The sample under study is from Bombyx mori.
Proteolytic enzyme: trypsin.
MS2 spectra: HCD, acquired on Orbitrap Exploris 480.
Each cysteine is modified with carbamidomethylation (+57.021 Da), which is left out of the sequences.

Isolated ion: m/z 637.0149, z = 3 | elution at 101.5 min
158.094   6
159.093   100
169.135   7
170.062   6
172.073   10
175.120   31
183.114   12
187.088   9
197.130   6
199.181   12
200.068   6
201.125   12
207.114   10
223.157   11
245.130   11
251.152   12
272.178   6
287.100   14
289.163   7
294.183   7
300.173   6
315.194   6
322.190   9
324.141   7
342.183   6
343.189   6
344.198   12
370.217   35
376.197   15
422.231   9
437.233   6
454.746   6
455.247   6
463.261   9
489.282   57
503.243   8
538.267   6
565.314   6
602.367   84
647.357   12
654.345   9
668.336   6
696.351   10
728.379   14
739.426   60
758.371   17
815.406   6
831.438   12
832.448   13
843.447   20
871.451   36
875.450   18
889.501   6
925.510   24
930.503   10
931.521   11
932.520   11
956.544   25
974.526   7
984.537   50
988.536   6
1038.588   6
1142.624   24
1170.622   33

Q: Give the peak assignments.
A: imm(W) at 159.093 | y5 at 602.367 | y6 at 739.426 | y4 at 489.282 | b9 at 984.537 | b8 at 871.451 | y6^2+ at 370.217 | b10 at 1170.622 | y1 at 175.120 | a9 at 956.544 | y7 at 925.510 | a10 at 1142.624 | b7 at 758.371 | y3 at 376.197 | int. LS at 201.125 | int. HL at 251.152 | int. LS-H2O at 183.114 | int. HL-CO at 223.157 | b11^2+ at 654.345 | y7^2+ at 463.261 | b4 at 503.243 | y2 at 289.163 | y8 at 1038.588 | int. LW-CO at 272.178 | int. LWH at 437.233 | int. LW at 300.173 | y15^2+ at 889.501 | y7-NH3^2+ M+1 at 455.247 | y1-NH3 at 158.094 | y7-NH3^2+ at 454.746

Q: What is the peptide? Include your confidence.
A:
1. MSQRPTGILWHLLSNR (99%)

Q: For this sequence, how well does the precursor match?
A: The calculated m/z comes out at 637.0123, for an error of +4.0 ppm.

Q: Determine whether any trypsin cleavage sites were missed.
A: None were missed.